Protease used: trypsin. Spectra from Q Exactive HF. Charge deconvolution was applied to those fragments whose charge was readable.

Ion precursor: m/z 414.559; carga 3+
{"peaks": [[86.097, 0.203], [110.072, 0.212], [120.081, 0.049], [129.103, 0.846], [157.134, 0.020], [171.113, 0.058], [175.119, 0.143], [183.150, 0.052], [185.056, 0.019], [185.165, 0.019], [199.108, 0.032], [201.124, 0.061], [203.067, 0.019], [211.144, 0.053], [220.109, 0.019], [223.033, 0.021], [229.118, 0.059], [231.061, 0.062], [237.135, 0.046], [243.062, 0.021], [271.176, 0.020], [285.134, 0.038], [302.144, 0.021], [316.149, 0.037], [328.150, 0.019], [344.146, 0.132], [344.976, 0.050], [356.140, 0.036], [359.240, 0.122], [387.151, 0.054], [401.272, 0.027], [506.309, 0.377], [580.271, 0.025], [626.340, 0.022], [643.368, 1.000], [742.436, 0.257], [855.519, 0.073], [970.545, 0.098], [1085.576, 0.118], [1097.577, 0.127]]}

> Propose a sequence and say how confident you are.
[Carbamidomethyl]-VDDLVHFAIR
Confidence in the match: 90%
Close rivals: n/a

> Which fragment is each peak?
86.097: imm L/I, 110.072: imm H, 120.081: imm F, 129.103: a1, 175.119: y1, 201.124: int DL-CO, 203.067: int DD-CO, 229.118: int DL, 231.061: int DD, 237.135: int VH, 271.176: y2-NH3, 285.134: int HF, 344.146: int DDL, 359.240: y3, 387.151: b3, 506.309: y4, 626.340: y5-NH3, 643.368: y5, 742.436: y6, 855.519: y7, 970.545: y8, 1085.576: y9

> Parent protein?
mitochondrial processing peptidase (BJF96_g809, A0A2J8CFV5), residues 359 to 368.